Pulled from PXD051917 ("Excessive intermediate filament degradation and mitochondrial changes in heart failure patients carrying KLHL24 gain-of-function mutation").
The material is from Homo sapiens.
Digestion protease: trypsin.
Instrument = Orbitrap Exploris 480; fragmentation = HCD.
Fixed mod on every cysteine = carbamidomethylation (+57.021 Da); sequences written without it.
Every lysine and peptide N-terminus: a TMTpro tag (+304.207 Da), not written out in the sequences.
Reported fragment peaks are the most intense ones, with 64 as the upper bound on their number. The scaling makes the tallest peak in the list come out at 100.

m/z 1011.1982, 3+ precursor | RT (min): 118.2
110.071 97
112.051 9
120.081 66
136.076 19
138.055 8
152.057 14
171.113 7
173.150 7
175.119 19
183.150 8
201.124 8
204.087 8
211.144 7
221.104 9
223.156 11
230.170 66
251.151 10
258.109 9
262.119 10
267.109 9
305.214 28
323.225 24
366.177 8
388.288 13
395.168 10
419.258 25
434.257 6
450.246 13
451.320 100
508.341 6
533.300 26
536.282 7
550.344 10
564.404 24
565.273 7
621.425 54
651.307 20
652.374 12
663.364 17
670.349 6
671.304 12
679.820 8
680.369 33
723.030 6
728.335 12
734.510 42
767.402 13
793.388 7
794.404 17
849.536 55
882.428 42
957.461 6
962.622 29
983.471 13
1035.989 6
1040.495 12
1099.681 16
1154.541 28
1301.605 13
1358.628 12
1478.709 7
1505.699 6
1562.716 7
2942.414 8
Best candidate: NNFSDTGNFGFGIQEHIDLGIK, probability 99%
PTMs: only the fixed ones
Chemical formula: C124[13C]14H209N31[15N]4O41
Mass error: +1.0 ppm
Matched intensity: 68%
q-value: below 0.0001
Protein: Large ribosomal subunit protein uL5 (RPL11, P62913)
Residues: 97-118
Organism: Homo sapiens
Measured neutral mass: 3030.573 Da
Ions assigned: 451.32 y1 +K | 564.40 y2 +I | 621.43 y3 +G | 734.51 y4 +L | 849.54 y5 +D | 962.62 y6 +I | 1099.68 y7 +H | 550.34 y7^2 | 419.26 b1 +N | 533.30 b2 +N | 680.37 b3 +F | 767.40 b4 +S | 882.43 b5 +D | 983.47 b6 +T | 1040.50 b7 +G | 1154.54 b8 +N | 1301.61 b9 +F | 1358.63 b10 +G | 1505.70 b11 +F | 1562.72 b12 +G | 652.37 a3 | 171.11 internal-GI | 223.16 internal-HI-CO | 251.15 internal-HI | 258.11 internal-QE | 262.12 internal-NF | 267.11 internal-EH | 366.18 internal-HID | 395.17 internal-QEH | 110.07 immonium H | 120.08 immonium F | 305.21 whole tag